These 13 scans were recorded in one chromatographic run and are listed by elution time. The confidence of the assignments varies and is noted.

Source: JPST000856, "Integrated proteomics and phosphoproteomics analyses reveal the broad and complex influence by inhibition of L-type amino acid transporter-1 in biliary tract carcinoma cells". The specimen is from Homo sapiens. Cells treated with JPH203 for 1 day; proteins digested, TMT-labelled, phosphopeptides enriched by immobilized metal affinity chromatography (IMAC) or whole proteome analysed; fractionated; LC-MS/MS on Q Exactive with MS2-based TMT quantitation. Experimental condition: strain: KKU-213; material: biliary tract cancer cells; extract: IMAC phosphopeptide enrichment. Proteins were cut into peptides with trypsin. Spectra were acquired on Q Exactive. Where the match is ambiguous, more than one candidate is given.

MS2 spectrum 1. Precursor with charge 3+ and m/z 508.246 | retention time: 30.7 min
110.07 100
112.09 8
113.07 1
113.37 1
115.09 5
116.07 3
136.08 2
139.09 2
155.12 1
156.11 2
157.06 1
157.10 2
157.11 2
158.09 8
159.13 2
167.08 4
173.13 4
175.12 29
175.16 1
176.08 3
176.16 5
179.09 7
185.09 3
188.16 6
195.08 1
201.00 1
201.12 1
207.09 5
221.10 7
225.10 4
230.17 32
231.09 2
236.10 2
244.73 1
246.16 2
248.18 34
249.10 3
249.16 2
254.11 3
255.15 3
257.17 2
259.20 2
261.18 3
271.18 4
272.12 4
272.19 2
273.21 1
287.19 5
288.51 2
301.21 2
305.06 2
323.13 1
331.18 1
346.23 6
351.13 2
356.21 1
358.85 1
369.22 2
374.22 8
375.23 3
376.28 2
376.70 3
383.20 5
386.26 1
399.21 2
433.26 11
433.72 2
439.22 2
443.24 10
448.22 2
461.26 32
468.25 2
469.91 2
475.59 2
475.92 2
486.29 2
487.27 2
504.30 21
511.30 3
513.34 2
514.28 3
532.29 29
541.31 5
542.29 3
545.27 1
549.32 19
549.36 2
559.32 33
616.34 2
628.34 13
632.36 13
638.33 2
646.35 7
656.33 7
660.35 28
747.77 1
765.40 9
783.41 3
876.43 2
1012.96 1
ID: [TMT6plex]-GSSAQHS[Phospho]PSSLR [0.99]
Fragment matches:
  110.07 imm H
  112.09 imm R-NH3
  157.10 internal-PS-CO
  157.11 y1-H2O
  158.09 y1-NH3
  167.08 internal-PS-H2O
  173.13 internal-SL-CO
  175.12 y1
  185.09 internal-PS
  201.12 internal-SL
  230.17 cleaved tag
  254.11 internal-PSS-H2O
  259.20 a1
  271.18 y2-NH3
  272.12 internal-PSS
  287.19 b1
  305.06 internal-HS[Phospho]
  346.23 a2
  356.21 b2-H2O
  374.22 b2
  375.23 y3
  383.20 y7-H3PO4^2
  399.21 b6^2
  433.26 a3
  433.72 b7-H3PO4^2
  443.24 b3-H2O
  461.26 b3
  475.59 precursor-H3PO4^3
  504.30 a4
  514.28 b4-H2O
  532.29 b4
  541.31 y5-H2O
  542.29 y5-NH3
  559.32 y5
  628.34 y6-H3PO4
  632.36 a5
  660.35 b5
  765.40 y7-H3PO4

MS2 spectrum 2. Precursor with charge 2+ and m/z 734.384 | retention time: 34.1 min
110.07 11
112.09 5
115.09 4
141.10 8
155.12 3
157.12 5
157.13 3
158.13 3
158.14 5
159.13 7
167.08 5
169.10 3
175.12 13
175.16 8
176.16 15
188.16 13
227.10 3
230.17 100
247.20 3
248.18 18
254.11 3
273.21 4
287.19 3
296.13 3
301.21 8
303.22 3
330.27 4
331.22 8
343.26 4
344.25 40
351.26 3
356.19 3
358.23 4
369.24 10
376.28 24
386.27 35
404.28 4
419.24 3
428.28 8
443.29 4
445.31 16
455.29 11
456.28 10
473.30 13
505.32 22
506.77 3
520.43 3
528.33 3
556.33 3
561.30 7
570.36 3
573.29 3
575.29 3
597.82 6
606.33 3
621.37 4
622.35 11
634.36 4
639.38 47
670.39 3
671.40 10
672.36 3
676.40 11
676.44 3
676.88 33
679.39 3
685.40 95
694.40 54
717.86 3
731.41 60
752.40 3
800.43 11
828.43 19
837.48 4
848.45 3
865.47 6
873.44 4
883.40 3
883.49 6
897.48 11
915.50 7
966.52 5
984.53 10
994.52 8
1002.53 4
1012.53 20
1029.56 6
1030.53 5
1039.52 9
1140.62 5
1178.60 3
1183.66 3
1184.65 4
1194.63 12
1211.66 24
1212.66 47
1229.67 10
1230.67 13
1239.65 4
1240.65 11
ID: [TMT6plex]-RSPS[Phospho]PEEK[TMT6plex] [0.99]
Fragment matches:
  112.09 imm R-NH3
  230.17 cleaved tag
  376.28 y1
  386.27 b1
  445.31 a2
  455.29 b2-H2O
  456.28 b2-NH3
  473.30 b2
  505.32 y2
  570.36 b3
  634.36 y3
  639.38 b4-H3PO4
  685.40 precursor-H3PO4^2
  731.41 y4
  800.43 y5-H3PO4
  865.47 b6-H3PO4
  897.48 y6-H3PO4
  984.53 y7-H3PO4
  994.52 b7-H3PO4

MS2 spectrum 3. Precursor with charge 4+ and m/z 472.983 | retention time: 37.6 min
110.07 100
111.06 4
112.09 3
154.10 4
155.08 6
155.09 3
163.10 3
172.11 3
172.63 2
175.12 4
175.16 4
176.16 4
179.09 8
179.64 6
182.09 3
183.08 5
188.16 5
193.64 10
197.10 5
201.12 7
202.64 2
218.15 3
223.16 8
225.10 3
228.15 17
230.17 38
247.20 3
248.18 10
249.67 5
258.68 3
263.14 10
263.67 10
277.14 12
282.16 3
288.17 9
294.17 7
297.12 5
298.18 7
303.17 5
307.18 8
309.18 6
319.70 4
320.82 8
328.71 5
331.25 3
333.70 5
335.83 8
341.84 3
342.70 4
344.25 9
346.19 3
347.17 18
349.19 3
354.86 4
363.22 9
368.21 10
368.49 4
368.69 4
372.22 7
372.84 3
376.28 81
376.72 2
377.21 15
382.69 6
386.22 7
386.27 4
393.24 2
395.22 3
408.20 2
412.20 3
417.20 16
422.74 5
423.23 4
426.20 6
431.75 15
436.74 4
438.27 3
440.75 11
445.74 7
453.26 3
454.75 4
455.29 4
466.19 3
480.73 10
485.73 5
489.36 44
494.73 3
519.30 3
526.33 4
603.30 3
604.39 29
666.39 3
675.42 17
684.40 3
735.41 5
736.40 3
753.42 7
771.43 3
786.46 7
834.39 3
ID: [TMT6plex]-RS[Phospho]ASAS[Phospho]HQADIK[TMT6plex] [0.65] / [TMT6plex]-RS[Phospho]AS[Phospho]ASHQADIK[TMT6plex] [0.35]
Fragment matches for the first candidate:
  110.07 imm H
  112.09 imm R-NH3
  193.64 b1^2
  228.15 b2-H3PO4^2
  230.17 cleaved tag
  263.67 b3-H3PO4^2
  277.14 b2^2
  307.18 b4-H3PO4^2
  342.70 b5-H3PO4^2
  347.17 b4-H2O^2
  376.28 y1
  382.69 b5-H2O^2
  386.27 b1
  393.24 y5-H2O^2
  426.20 b6-H3PO4^2
  455.29 b2-H3PO4
  466.19 b6-H2O^2
  489.36 y2
  494.73 b7-H3PO4^2
  526.33 b3-H3PO4
  604.39 y3
  675.42 y4
  684.40 b5-H3PO4
  786.46 y5-NH3

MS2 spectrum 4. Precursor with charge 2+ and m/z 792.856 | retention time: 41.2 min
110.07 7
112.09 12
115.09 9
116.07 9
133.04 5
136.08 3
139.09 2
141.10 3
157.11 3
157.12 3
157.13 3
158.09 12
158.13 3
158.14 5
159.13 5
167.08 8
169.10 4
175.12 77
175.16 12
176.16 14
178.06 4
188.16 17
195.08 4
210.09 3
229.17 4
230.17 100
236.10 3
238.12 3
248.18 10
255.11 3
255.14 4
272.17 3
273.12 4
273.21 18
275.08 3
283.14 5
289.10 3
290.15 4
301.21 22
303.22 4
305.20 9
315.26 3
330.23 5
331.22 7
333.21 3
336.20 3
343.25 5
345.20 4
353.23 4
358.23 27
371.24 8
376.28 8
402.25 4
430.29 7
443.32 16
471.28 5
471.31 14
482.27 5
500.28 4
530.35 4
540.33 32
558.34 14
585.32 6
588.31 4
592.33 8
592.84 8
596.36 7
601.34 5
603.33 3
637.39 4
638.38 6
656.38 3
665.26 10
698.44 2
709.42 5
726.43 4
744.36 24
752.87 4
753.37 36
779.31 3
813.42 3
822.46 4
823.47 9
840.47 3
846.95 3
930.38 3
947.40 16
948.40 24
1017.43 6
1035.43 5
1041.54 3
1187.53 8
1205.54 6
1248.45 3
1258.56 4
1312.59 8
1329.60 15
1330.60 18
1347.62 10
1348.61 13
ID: [TMT6plex]-AGLS[Phospho]PANC[Carbamidomethyl]QSDR [0.99]
Fragment matches:
  112.09 imm R-NH3
  133.04 imm C(cam)
  157.11 y1-H2O
  158.09 y1-NH3
  175.12 y1
  230.17 cleaved tag
  273.12 y2-NH3
  273.21 a1
  283.14 internal-PAN
  290.15 y2
  301.21 b1
  330.23 a2
  358.23 b2
  443.32 a3
  471.31 b3
  540.33 b4-H3PO4
  637.39 b5-H3PO4
  665.26 y5
  779.31 y6
  822.46 b7-H3PO4
  947.40 y8

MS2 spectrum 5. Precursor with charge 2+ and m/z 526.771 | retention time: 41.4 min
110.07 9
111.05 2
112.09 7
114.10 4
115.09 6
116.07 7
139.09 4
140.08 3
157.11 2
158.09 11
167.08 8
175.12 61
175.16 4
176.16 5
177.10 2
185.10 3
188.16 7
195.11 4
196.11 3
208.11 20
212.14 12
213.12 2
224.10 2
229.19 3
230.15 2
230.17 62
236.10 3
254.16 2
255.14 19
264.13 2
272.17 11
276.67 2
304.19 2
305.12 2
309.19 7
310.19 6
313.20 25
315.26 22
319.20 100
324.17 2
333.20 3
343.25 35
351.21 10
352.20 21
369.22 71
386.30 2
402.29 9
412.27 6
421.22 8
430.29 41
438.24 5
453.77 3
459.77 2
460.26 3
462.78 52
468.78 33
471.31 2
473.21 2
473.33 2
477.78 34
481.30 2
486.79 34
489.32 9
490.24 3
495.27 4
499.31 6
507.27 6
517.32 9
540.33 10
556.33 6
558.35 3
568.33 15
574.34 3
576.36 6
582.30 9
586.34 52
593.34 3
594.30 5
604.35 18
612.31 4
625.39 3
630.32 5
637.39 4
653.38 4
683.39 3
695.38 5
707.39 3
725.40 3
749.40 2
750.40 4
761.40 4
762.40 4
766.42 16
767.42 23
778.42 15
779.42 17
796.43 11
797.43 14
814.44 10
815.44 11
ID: [TMT6plex]-LSSS[Phospho]PPR [0.99]
Fragment matches:
  112.09 imm R-NH3
  157.11 y1-H2O
  158.09 y1-NH3
  175.12 y1
  230.17 cleaved tag
  254.16 y2-H2O
  255.14 y2-NH3
  272.17 y2
  315.26 a1
  343.25 b1
  351.21 y3-H2O
  352.20 y3-NH3
  369.22 y3
  402.29 a2
  412.27 b2-H2O
  430.29 b2
  438.24 y4-H3PO4
  477.78 precursor-H3PO4^2
  489.32 a3
  499.31 b3-H2O
  517.32 b3
  586.34 b4-H3PO4
  612.31 y6-H3PO4
  683.39 b5-H3PO4

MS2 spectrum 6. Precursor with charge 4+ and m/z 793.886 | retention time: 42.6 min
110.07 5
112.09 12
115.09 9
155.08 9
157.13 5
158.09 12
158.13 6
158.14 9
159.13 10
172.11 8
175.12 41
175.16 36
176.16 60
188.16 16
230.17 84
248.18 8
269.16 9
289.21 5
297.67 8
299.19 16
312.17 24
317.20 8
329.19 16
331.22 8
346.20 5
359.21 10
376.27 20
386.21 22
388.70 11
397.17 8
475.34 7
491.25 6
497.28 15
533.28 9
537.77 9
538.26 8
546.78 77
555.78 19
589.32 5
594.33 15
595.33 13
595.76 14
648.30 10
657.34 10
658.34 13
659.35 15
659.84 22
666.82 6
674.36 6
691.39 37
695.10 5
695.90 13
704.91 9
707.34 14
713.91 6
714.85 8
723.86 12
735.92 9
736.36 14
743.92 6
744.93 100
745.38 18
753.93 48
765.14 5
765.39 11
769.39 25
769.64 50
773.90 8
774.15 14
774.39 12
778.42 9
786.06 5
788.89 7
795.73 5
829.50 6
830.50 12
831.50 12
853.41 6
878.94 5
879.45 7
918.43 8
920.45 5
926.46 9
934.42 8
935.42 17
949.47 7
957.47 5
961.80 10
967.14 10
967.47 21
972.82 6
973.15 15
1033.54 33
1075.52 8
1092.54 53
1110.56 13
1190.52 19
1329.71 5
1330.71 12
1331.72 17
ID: [TMT6plex]-S[Phospho]PSRDK[TMT6plex]EEEEEERPGTSPPPAPGR [0.90] / [TMT6plex]-SPS[Phospho]RDK[TMT6plex]EEEEEERPGTSPPPAPGR [0.05]
Fragment matches for the first candidate:
  112.09 imm R-NH3
  158.09 y1-NH3
  175.12 y1
  230.17 cleaved tag
  297.67 y6^2
  312.17 y3-NH3
  329.19 y3
  346.20 y7^2
  397.17 b1
  497.28 y5
  594.33 y6
  595.33 y12^2
  659.84 y13^2
  674.36 y7-NH3
  691.39 y7
  769.39 precursor-H3PO4^4
  769.64 precursor-H3PO4^4 M+1
  774.39 y19^3
  778.42 y8
  788.89 y15^2
  853.41 y16^2
  878.94 b11-H3PO4^2
  879.45 b11-H3PO4^2 M+1
  1033.54 y11

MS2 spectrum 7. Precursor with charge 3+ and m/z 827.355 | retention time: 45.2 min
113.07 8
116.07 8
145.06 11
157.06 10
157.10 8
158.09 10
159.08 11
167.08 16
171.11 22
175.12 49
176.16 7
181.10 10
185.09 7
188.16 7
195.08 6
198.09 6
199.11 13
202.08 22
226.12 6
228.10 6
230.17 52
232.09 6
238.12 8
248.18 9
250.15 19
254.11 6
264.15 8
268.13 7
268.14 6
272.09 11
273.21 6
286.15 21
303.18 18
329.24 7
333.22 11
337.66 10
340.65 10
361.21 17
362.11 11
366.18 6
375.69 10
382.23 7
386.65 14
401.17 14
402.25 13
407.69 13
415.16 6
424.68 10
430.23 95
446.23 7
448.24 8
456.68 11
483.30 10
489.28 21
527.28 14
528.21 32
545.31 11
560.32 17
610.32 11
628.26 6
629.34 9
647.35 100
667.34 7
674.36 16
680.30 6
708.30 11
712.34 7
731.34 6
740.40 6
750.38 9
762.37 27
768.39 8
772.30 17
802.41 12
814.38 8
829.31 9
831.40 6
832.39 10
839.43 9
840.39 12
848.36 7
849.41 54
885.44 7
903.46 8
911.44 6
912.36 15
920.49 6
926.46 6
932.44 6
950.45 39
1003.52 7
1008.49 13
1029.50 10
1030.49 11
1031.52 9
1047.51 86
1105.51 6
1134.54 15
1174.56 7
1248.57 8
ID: [TMT6plex]-MS[Phospho]PM[Oxidation]GTASGSNSPTSDSASVQR [0.90]
Fragment matches:
  145.06 internal-SG
  157.10 internal-SP-CO
  158.09 y1-NH3
  159.08 internal-GT
  167.08 internal-SP-H2O
  171.11 internal-PT-CO
  175.12 y1
  181.10 internal-PT-H2O
  185.09 internal-SP
  199.11 internal-PT
  202.08 internal-SN
  230.17 cleaved tag
  232.09 internal-SGS
  286.15 y2-NH3
  303.18 y2
  333.22 a1
  361.21 b1
  401.17 internal-PTSD
  402.25 y3
  430.23 b2-H3PO4
  489.28 y4
  527.28 b3-H3PO4
  528.21 b2
  560.32 y5
  629.34 y6-H2O
  647.35 y6
  708.30 b4-CH4SO
  731.34 b5-H3PO4
  762.37 y7
  772.30 b4
  829.31 b5
  831.40 y8-H2O
  832.39 b6-H3PO4
  849.41 y8
  912.36 b6-H2O
  932.44 y9-H2O
  950.45 y9
  1029.50 y10-H2O
  1030.49 y10-H2O M+1
  1047.51 y10
  1134.54 y11
  1248.57 y12

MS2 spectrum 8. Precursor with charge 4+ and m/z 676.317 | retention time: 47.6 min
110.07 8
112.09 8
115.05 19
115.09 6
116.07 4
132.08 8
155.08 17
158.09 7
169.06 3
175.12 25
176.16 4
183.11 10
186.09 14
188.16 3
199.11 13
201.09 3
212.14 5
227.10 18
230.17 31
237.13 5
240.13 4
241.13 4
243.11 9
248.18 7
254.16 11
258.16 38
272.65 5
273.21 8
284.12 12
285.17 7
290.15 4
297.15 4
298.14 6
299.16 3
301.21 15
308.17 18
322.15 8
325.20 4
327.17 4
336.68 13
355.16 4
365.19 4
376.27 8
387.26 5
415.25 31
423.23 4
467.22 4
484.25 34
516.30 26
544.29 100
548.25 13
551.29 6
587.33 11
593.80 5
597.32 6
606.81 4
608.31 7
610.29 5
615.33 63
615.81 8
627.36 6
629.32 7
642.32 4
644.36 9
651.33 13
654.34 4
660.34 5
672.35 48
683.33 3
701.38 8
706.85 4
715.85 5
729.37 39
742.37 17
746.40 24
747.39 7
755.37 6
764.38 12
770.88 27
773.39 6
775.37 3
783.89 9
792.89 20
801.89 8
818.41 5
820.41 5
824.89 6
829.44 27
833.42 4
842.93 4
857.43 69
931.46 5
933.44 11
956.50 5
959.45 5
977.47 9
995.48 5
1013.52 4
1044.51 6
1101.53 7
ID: [TMT6plex]-ANEAGGQVGPEAPRPPETS[Phospho]PEM[Oxidation]R [0.85] / [TMT6plex]-ANEAGGQVGPEAPRPPET[Phospho]SPEM[Oxidation]R [0.15]
Fragment matches for the first candidate:
  112.09 imm R-NH3
  115.05 internal-GG
  155.08 internal-GP
  158.09 y1-NH3
  175.12 y1
  186.09 internal-GQ
  199.11 internal-PE-CO
  201.09 internal-EA
  227.10 internal-PE
  230.17 cleaved tag
  243.11 internal-GGQ
  254.16 internal-PR
  258.16 y2-CH4SO
  273.21 a1
  284.12 internal-GPE
  298.14 internal-PEA
  301.21 b1
  322.15 y2
  325.20 internal-APR
  355.16 internal-GPEA
  387.26 a2
  415.25 b2
  484.25 y4-CH4SO
  516.30 a3
  544.29 b3
  548.25 y4
  551.29 internal-PEAPR
  587.33 a4
  597.32 b4-H2O
  615.33 b4
  644.36 a5
  654.34 b5-H2O
  672.35 b5
  683.33 y12-H3PO4^2
  701.38 a6
  729.37 b6
  824.89 y15-H3PO4^2
  829.44 a7
  857.43 b7
  956.50 b8
  995.48 y19-H3PO4^2
  1013.52 b9

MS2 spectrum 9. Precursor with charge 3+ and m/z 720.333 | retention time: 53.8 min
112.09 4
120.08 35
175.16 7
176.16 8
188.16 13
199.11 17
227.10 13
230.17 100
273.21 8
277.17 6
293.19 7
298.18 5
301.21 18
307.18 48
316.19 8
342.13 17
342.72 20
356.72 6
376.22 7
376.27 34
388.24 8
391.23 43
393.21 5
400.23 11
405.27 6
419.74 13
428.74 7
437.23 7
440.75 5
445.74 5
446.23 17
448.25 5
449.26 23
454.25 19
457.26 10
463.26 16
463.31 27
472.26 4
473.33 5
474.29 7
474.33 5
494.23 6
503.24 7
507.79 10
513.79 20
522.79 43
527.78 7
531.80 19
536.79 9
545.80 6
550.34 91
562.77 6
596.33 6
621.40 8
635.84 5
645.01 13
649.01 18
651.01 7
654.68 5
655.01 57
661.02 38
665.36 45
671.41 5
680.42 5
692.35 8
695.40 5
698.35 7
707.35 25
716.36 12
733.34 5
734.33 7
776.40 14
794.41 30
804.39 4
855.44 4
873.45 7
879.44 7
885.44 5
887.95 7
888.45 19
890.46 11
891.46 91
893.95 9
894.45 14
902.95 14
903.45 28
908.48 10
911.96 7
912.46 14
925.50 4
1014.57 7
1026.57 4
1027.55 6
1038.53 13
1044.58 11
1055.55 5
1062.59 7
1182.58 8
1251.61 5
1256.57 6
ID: [TMT6plex]-ASS[Phospho]RVSGS[Phospho]FPEDSSK[TMT6plex] [0.90]
Fragment matches:
  112.09 imm R-NH3
  120.08 imm F
  230.17 cleaved tag
  273.21 a1
  301.21 b1
  307.18 b4-H3PO4^2
  342.13 internal-PED
  356.72 b5-H3PO4^2
  376.27 y1
  388.24 b2
  400.23 b6-H3PO4^2
  428.74 b7-H3PO4^2
  437.23 y6-H2O^2
  446.23 y6^2
  457.26 b3-H3PO4
  463.31 y2
  550.34 y3
  665.36 y4
  776.40 y5-H2O
  794.41 y5
  873.45 y6-H2O
  891.46 y6
  1038.53 y7
  1251.61 y10-H3PO4

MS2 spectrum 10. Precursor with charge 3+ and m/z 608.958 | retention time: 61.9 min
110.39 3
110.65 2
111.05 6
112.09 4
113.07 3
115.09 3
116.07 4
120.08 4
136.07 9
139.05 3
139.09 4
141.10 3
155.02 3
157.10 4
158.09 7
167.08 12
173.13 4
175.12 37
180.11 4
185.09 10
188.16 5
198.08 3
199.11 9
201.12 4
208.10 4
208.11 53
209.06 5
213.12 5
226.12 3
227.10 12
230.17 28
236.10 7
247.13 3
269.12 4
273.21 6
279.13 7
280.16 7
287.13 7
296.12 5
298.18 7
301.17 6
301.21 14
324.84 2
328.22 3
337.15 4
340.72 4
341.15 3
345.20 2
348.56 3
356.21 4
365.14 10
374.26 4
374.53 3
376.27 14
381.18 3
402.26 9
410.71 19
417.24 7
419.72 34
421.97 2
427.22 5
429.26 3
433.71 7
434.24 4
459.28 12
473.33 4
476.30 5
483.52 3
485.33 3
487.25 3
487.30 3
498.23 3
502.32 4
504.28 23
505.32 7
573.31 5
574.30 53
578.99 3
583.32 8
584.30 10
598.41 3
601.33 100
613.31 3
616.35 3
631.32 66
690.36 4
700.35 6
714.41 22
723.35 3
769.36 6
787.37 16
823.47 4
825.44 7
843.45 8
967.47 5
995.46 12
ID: [TMT6plex]-ATGDGSS[Phospho]PELPSLER [0.85] / [TMT6plex]-ATGDGS[Phospho]SPELPSLER [0.15]
Fragment matches for the first candidate:
  112.09 imm R-NH3
  157.10 internal-PS-CO
  158.09 y1-NH3
  167.08 internal-PS-H2O
  173.13 internal-SL-CO
  175.12 y1
  185.09 internal-PS
  199.11 internal-PE-CO
  201.12 internal-SL
  227.10 internal-PE
  230.17 cleaved tag
  273.21 a1
  280.16 internal-LPS-H2O
  287.13 y2-NH3
  298.18 internal-LPS
  301.17 y5^2
  301.21 b1
  374.26 a2
  402.26 b2
  417.24 y3
  427.22 internal-ELPS
  459.28 b3
  487.25 y4-NH3
  504.28 y4
  574.30 b4
  583.32 y5-H2O
  584.30 y5-NH3
  601.33 y5
  613.31 b5-H2O
  631.32 b5
  700.35 b6-H2O
  714.41 y6
  787.37 b7-H3PO4
  825.44 y7-H2O
  843.45 y7

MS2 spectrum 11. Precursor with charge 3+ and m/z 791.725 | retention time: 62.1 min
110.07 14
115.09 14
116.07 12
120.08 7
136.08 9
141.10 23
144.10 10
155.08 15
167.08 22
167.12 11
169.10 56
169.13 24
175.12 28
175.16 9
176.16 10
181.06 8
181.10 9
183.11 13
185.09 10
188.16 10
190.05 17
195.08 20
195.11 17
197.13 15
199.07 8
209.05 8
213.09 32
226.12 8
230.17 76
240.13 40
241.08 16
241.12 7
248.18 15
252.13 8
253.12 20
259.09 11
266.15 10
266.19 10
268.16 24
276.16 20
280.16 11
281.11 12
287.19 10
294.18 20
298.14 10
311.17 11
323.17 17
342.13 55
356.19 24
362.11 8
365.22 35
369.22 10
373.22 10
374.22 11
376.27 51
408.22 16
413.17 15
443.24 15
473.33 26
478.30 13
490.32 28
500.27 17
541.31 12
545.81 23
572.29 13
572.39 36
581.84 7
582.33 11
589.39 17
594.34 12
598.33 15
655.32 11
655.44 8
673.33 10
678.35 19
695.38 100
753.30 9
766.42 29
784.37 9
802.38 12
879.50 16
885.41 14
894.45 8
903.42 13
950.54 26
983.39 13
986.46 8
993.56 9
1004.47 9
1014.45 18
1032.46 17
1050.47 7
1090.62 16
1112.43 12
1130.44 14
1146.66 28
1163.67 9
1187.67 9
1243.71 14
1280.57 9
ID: [TMT6plex]-GSS[Phospho]ETETEPPVALAPGPAPTR [0.90] / [TMT6plex]-GSSET[Phospho]ETEPPVALAPGPAPTR [0.05]
Fragment matches for the first candidate:
  175.12 y1
  226.12 internal-APG
  230.17 cleaved tag
  252.13 internal-PGP
  266.15 internal-PAP
  268.16 internal-PVA
  287.19 b1
  294.18 internal-PPV
  323.17 internal-APGP
  356.19 y3-NH3
  365.22 internal-PPVA
  373.22 y3
  374.22 b2
  443.24 b3-H3PO4
  478.30 internal-PPVAL
  541.31 y5
  572.29 b4-H3PO4
  598.33 y6
  673.33 b5-H3PO4
  678.35 y7-NH3
  695.38 y7
  753.30 b5-H2O
  766.42 y8
  802.38 b6-H3PO4
  879.50 y9
  903.42 b7-H3PO4
  950.54 y10
  983.39 b7-H2O
  1032.46 b8-H3PO4
  1112.43 b8-H2O
  1130.44 b8
  1146.66 y12
  1243.71 y13

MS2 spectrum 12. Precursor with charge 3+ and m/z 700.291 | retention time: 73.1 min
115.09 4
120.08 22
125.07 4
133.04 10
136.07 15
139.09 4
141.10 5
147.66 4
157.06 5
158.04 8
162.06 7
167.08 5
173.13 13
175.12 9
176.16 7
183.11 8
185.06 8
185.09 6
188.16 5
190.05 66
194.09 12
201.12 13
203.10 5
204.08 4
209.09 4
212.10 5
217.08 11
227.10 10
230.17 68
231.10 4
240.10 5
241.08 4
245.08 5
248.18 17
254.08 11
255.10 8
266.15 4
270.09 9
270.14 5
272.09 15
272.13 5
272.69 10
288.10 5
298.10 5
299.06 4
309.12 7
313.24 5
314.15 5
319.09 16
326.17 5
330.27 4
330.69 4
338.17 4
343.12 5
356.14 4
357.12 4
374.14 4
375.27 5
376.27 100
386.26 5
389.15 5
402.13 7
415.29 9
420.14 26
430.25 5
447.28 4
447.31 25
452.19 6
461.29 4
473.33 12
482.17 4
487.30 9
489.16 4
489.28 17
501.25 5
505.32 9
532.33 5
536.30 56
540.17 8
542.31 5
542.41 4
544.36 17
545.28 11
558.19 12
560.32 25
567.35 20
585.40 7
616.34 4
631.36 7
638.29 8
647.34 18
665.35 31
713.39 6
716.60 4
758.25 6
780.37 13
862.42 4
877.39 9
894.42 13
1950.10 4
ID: [Acetyl]-M[Oxidation]ETSSMLS[Phospho]SLNDEC[Carbamidomethyl]K[TMT6plex] [0.40] / [Acetyl]-M[Oxidation]ETSSMLSS[Phospho]LNDEC[Carbamidomethyl]K[TMT6plex] [0.25] / [Acetyl]-M[Oxidation]ETSS[Phospho]MLSSLNDEC[Carbamidomethyl]K[TMT6plex] [0.15] / [Acetyl]-M[Oxidation]ETS[Phospho]SMLSSLNDEC[Carbamidomethyl]K[TMT6plex] [0.15]
Fragment matches for the first candidate:
  133.04 imm C(cam)
  162.06 a1
  190.05 b1
  230.17 cleaved tag
  255.10 b2-CH4SO
  319.09 b2
  356.14 b3-CH4SO
  376.27 y1
  402.13 b3-H2O
  420.14 b3
  482.17 internal-S[Phospho]SLN
  489.16 b4-H2O
  536.30 y2
  647.34 y3-H2O
  665.35 y3
  780.37 y4
  877.39 y5-NH3
  894.42 y5

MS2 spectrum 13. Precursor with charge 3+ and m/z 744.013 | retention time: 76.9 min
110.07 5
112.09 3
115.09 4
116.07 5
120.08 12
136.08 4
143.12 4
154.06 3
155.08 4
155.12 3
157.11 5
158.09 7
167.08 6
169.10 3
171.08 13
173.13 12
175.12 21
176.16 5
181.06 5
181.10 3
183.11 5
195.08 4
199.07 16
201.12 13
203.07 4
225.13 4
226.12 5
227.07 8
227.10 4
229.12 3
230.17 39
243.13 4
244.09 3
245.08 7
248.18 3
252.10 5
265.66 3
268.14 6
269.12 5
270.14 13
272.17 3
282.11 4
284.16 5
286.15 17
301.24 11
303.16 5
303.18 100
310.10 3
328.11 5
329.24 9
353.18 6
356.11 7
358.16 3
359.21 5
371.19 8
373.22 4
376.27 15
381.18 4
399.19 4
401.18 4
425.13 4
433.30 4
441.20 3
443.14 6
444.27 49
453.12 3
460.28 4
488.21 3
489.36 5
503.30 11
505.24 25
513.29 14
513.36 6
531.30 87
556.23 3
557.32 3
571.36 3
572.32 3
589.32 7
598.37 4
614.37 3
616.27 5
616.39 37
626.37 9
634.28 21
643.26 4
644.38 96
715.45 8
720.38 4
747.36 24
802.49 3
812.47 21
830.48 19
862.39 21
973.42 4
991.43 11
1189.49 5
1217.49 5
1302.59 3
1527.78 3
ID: [TMT6plex]-VDSLVSLS[Phospho]EEDLESDQR [0.98]
Fragment matches:
  112.09 imm R-NH3
  157.11 y1-H2O
  158.09 y1-NH3
  173.13 internal-SL-CO
  175.12 y1
  183.11 internal-SL-H2O
  201.12 internal-SL
  203.07 internal-DS
  227.07 internal-ED-H2O
  229.12 internal-DL
  230.17 cleaved tag
  243.13 internal-LE
  244.09 internal-DQ
  245.08 internal-ED
  286.15 y2-NH3
  301.24 a1
  303.18 y2
  329.24 b1
  358.16 internal-EDL
  401.18 y3-NH3
  444.27 b2
  488.21 y4-NH3
  503.30 a3
  505.24 y4
  513.29 b3-H2O
  531.30 b3
  616.27 y5-H2O
  616.39 a4
  626.37 b4-H2O
  634.28 y5
  644.38 b4
  747.36 y6
  802.49 a6
  812.47 b6-H2O
  830.48 b6
  862.39 y7
  973.42 y8-H2O
  991.43 y8
  1189.49 y10-H3PO4
  1302.59 y11-H3PO4